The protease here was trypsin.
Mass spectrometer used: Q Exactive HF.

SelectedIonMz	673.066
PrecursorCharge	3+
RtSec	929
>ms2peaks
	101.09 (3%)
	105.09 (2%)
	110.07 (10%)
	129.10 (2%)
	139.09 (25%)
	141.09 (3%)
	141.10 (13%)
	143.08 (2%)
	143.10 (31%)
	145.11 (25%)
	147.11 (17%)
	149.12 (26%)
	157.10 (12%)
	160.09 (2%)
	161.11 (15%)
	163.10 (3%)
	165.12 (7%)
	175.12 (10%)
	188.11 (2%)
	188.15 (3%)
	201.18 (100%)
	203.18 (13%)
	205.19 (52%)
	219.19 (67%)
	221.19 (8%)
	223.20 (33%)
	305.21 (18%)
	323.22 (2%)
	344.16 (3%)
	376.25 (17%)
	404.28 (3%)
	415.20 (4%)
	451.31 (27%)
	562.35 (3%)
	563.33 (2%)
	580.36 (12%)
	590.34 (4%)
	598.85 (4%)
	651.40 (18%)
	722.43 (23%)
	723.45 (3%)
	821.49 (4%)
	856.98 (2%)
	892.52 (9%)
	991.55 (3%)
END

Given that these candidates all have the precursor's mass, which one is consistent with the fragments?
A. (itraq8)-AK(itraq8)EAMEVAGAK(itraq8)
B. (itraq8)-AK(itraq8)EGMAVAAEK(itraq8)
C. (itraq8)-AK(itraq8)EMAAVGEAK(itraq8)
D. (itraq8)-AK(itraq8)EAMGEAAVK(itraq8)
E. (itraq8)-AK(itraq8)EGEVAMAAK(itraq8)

B, namely (itraq8)-AK(itraq8)EGMAVAAEK(itraq8). The number of matched b and y ions is 3 for A, 8 for B, 4 for C, 4 for D and 3 for E.

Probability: 0.99
Assigned peaks: whole tag at 305.21; b1 at 376.25; y1 at 451.31; y2-H2O at 562.35; b5^2 at 563.33; y2 at 580.36; b6-NH3^2 at 590.34; b6^2 at 598.85; y3 at 651.40; y4 at 722.43; y5 at 821.49